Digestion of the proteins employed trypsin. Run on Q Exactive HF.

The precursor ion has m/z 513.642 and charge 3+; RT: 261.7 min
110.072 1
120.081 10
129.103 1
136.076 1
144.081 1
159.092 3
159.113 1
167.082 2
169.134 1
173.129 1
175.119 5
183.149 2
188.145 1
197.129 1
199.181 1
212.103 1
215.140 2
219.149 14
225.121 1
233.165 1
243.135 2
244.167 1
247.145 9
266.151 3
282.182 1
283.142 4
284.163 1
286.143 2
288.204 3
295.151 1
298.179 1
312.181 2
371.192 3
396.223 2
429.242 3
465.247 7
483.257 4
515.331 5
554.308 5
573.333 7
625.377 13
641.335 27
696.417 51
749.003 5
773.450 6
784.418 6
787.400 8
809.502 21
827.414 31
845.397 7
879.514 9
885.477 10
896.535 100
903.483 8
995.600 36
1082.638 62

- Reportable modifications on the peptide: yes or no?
  The answer is no.

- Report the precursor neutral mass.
  1537.904 Da, obtained as 3 × (m/z − 1.00728).

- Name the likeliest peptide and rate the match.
  FVLPSVSLALSHLR (prob. 98%)

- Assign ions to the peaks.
  896.535	y8
1082.638	y10
696.417	y6
995.600	y9
809.502	y7
219.149	a2
625.377	y5
120.081	F immonium
879.514	y8-NH3
247.145	b2
175.119	y1
266.151	PSV-H2O internal
371.192	PSVS internal
288.204	y2
110.072	H immonium
284.163	PSV internal
298.179	LPS internal

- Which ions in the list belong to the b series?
  b2.

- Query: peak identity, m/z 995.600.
  The peak at m/z 995.600 is y9: the last 9 residues (VSLALSHLR), charge 1+.